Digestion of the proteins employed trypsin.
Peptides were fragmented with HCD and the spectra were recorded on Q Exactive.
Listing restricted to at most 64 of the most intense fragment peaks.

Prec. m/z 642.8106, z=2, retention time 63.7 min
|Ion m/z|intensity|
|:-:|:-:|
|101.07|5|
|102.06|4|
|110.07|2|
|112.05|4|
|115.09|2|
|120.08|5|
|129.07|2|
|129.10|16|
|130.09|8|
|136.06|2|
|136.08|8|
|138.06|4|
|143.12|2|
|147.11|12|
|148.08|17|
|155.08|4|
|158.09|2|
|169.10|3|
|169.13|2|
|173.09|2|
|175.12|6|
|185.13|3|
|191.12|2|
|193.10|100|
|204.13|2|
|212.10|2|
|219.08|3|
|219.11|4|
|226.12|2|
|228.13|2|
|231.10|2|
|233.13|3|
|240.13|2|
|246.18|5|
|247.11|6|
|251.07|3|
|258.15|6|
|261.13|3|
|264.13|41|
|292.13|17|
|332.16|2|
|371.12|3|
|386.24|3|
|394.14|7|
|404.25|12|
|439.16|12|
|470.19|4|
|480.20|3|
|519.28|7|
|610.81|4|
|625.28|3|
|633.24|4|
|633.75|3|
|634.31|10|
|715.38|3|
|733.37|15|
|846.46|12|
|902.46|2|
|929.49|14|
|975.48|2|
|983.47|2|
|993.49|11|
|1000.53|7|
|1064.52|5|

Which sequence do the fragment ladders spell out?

The precursor is at m/z 642.8106, its charge is 2+, and its neutral mass is 1283.607 Da.

Reading from the C-terminal end, the y series starts at water plus a proton (19.018):
y1 147.11: +128.09 = K
y2 246.18: +99.07 = V
y4 404.25: +158.07 = a gap that could be A + S, or G + T
y5 519.28: +115.03 = D
y6 634.31: +115.03 = D
y7 733.37: +99.06 = V
y8 846.46: +113.09 = L/I
y9 993.49: +147.03 = M(+15.99)
y10 1064.52: +71.03 = A
From: last y ion; to: whole peptide (MH+); difference: 220.09 = Y with the terminal +57.02

Reading the b ions from the N-terminus, with a proton (1.007) as the start:
b2 292.13: +291.12 = a gap that could be Q + Y
b3 439.16: +147.03 = M(+15.99)

What the steps support is [Carbamidomethyl]-YAM[Oxidation]LVDD[158.07]VK; they leave the rest open. Mass does not tell L from I, so L stands for either.

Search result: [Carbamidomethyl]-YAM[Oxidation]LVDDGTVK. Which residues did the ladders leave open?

GT accounts for the 158.07 gap (calc. 158.069).
Peptide mass: 1283.607 Da (calculated).

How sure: 0.85
Ions assigned: a1 193.10; a2 264.13; b2 292.13; y1-H2O 129.10; y7 733.37; y9-CH4SO 929.49; b3 439.16; y4 404.25; y8 846.46; y1 147.11; y9 993.49; y6 634.31; y1-NH3 130.09; imm Y 136.08; y10-CH4SO 1000.53; y5 519.28; int. GTV 258.15; y10 1064.52; y2 246.18; precursor-CH4SO²⁺ 610.81; int. M[Oxidation]L-CO 233.13; y4-H2O 386.24; int. M[Oxidation]L 261.13; int. AM[Oxidation] 219.08; int. GTV-H2O 240.13; y9-H2O 975.48; int. AM[Oxidation]L 332.16